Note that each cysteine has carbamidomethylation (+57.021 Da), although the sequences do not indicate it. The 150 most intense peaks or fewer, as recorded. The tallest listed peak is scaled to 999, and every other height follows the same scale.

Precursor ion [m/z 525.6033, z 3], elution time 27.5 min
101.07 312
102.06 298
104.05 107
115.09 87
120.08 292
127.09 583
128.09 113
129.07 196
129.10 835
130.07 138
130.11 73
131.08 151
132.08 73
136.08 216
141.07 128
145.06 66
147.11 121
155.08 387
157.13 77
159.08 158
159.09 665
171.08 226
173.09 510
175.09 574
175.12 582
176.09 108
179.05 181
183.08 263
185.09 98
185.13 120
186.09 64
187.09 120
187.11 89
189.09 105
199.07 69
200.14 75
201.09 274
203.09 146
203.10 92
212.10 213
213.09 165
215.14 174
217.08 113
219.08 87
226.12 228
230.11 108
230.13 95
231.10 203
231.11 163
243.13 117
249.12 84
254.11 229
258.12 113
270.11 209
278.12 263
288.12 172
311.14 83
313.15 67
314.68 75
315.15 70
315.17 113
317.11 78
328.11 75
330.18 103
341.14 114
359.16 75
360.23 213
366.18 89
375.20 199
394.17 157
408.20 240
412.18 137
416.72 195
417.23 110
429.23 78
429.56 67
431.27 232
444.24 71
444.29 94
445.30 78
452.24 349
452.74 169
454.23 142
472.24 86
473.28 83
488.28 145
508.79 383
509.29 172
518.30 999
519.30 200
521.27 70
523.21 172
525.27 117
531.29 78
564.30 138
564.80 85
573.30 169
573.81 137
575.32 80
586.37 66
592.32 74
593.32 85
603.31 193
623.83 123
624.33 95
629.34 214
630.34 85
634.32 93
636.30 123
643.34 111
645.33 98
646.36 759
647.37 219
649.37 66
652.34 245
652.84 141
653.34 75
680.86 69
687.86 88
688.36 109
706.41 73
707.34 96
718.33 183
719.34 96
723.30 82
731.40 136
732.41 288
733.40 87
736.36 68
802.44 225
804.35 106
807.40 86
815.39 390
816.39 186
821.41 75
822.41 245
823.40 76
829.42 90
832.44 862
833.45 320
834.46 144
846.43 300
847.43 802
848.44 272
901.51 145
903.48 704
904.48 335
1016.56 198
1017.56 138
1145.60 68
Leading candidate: EAAGTELAWQSAGKR
Probability: 99%
Modifications: none; Precursor mass error: +2.0 ppm; Neutral mass: 1573.788 Da
Fragment annotation:
ion	m/z
y1	175.12
y3	360.23
y4	431.27
y5	518.30
y6	646.36
y7	832.44
y7++	416.72
y8	903.48
y8++	452.24
y9	1016.56
y9++	508.79
y10	1145.60
y11++	623.83
y12++	652.34
y13++	687.86
b2	201.09
y6-NH3	629.34
y6-H2O++	314.68
y6-NH3++	315.17
y10-H2O++	564.30
y12-H2O++	643.34
b2-H2O	183.08
b3-H2O	254.11
b4-H2O	311.14
b5-H2O	412.18
a1	102.06
a2	173.09
internal AG	129.07
internal GT-CO	131.08
internal GT-H2O	141.07
internal LA-CO	157.13
internal GT	159.08
internal LA	185.13
internal TE-CO	203.10
internal AGT-H2O	212.10
internal TE-H2O	213.09
internal EL-CO	215.14
internal AGT	230.11
internal AW-CO	230.13
internal TE	231.10
internal EL	243.13
internal AW	258.12
internal GTE-H2O	270.11
internal GTE	288.12
internal WQ	315.15
internal AGTE	359.16
imm Q	101.07
imm W	159.09
y7++ M+1	417.23
y9++ M+1	509.29
y5 M+1	519.30
y10-H2O++ M+1	564.80
y11++ M+1	624.33
y6-NH3 M+1	630.34
y6 M+1	647.37
y12++ M+1	652.84
y12++ M+2	653.34
y13++ M+1	688.36
y7 M+1	833.45
y8 M+1	904.48
y9 M+1	1017.56

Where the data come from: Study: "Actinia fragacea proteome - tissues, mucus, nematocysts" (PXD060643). The sample comes from Actinia fragacea. Recorded for this sample: extract: SDT buffer protein extract, trypsin digest. Protein digestion was performed with trypsin. The spectra come from Q Exactive HF, and fragmentation was by HCD.